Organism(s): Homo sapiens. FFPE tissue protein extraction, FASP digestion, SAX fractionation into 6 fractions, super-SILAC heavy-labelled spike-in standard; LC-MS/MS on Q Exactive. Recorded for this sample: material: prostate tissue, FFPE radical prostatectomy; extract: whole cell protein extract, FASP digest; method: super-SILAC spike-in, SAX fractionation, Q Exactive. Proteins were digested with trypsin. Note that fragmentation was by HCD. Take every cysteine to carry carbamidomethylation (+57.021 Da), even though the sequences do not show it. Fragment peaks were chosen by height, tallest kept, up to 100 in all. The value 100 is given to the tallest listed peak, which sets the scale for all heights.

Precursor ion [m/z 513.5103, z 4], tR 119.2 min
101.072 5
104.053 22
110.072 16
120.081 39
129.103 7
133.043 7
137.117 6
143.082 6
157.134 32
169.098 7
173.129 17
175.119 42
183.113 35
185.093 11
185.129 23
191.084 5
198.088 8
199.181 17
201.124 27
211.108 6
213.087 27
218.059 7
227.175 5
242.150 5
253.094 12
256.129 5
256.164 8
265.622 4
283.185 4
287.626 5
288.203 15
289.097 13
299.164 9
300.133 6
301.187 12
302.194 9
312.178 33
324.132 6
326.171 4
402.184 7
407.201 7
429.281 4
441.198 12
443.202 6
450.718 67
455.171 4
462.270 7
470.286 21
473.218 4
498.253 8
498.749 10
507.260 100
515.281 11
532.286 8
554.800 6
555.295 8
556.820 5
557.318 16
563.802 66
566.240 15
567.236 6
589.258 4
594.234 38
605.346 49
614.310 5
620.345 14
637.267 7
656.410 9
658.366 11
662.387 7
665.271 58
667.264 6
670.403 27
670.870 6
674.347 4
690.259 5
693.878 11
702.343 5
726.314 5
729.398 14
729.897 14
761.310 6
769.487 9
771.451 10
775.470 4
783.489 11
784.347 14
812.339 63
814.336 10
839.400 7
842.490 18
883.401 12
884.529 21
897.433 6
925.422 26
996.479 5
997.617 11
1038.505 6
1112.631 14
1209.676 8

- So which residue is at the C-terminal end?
  Arginine, i.e. R.

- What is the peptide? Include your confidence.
  [-17.0265]-QVMDHAFLLLSSEREHR - near certain

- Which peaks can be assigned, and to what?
  m/z 101.072: Q immonium
m/z 104.053: M immonium
m/z 110.072: H immonium
m/z 120.081: F immonium
m/z 173.129: int. LS-CO
m/z 175.119: y1
m/z 183.113: a2
m/z 199.181: int. LL-CO
m/z 201.124: int. LS
m/z 211.108: b2
m/z 227.175: int. LL
m/z 253.094: int. DH
m/z 299.164: y4 2+
m/z 312.178: y2
m/z 324.132: int. DHA
m/z 407.201: y6 2+
m/z 450.718: y7 2+
m/z 455.171: int. MDHA
m/z 498.253: y8-H2O 2+
m/z 498.749: y8-NH3 2+
m/z 507.260: y8 2+
m/z 532.286: y13 3+
m/z 554.800: y9-H2O 2+
m/z 563.802: y9 2+
m/z 566.240: a5
m/z 594.234: b5
m/z 614.310: y15 3+
m/z 620.345: y10 2+
m/z 665.271: b6
m/z 693.878: y11 2+
m/z 729.398: y12 2+
m/z 729.897: y12 2+ M+1
m/z 784.347: a7
m/z 812.339: b7
m/z 883.401: y7-NH3
m/z 897.433: a8
m/z 925.422: b8
m/z 996.479: y8-NH3
m/z 1038.505: b9

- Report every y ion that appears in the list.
  y1, y2, y4, y6, y7, y8, y9, y10, y11, y12, y13 and y15.